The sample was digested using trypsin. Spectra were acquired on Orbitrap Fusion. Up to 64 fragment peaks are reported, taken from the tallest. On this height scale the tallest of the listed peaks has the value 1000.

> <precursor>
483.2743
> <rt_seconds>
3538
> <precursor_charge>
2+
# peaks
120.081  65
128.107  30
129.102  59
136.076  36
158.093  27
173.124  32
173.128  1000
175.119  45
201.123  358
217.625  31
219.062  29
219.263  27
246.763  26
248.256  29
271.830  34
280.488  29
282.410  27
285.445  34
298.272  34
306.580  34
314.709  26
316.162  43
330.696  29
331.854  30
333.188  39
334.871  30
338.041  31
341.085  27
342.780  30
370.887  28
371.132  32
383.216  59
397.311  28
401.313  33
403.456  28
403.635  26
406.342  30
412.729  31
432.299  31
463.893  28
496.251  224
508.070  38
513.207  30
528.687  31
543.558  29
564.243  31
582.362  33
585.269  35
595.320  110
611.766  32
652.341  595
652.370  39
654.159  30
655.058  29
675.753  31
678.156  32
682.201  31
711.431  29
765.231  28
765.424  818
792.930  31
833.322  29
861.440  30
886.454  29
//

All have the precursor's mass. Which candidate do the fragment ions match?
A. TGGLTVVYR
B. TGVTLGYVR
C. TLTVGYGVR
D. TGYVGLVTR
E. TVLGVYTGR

Answer: E
The number of matched b and y ions is 1 for A, 1 for B, 1 for C, 1 for D and 8 for E.

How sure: 0.99
Fragment assignments: 173.128 = a(2) | 765.424 = y(7) | 652.341 = y(6) | 201.123 = b(2) | 496.251 = y(4) | 595.320 = y(5) | 383.216 = y(7)++ | 175.119 = y(1) | 316.162 = y(3)-NH3 | 333.188 = y(3) | 136.076 = immonium Y | 158.093 = y(1)-NH3